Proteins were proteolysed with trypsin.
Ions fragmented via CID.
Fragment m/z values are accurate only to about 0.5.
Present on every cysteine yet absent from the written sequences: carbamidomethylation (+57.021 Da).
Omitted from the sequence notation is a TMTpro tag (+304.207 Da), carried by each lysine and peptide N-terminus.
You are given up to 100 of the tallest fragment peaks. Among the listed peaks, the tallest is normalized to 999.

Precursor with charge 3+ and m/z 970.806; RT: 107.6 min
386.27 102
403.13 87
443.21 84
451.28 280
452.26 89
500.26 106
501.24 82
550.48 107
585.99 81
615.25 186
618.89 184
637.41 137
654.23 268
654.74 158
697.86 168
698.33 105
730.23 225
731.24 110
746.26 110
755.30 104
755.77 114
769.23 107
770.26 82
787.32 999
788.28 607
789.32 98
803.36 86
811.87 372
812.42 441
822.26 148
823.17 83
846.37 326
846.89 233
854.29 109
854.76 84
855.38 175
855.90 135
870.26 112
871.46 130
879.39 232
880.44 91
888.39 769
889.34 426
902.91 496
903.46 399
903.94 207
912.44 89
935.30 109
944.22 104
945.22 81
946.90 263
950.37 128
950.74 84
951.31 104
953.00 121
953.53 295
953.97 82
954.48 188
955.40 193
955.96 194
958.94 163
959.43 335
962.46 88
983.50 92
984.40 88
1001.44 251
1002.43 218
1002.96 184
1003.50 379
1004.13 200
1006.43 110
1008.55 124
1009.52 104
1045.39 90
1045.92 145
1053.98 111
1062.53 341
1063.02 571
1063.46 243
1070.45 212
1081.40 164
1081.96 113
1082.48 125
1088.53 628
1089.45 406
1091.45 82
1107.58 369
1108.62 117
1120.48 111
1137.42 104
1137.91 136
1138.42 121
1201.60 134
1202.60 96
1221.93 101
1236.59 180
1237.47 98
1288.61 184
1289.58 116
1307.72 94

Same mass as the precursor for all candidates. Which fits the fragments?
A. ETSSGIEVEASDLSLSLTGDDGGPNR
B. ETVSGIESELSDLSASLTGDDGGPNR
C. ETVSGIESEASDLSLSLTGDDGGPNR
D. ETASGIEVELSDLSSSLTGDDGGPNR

A
Matching b and y ions: 18 for A, 13 for B, 16 for C and 15 for D.

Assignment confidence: 99%
Assignments: 386.27 -> y3, 443.21 -> y4, 500.26 -> y5, 615.25 -> y6, 730.23 -> y7, 787.32 -> y8, 888.39 -> y9, 1001.44 -> y10, 1088.53 -> y11, 1201.60 -> y12, 1288.61 -> y13, 879.39 -> b6, 1008.55 -> b7, 1107.58 -> b8, 1236.59 -> b9, 1307.72 -> b10, 811.87 -> b13^2, 855.38 -> b14^2, 1063.02 -> b18^2, 1070.45 -> y11-H2O, 846.37 -> b14-H2O^2, 902.91 -> y18^2 or b15-H2O^2, 731.24 -> y7 M+1, 788.28 -> y8 M+1, 880.44 -> b6 M+1, 889.34 -> y9 M+1, 1089.45 -> y11 M+1, 1108.62 -> b8 M+1, 1202.60 -> y12 M+1, 1237.47 -> b9 M+1, 1289.58 -> y13 M+1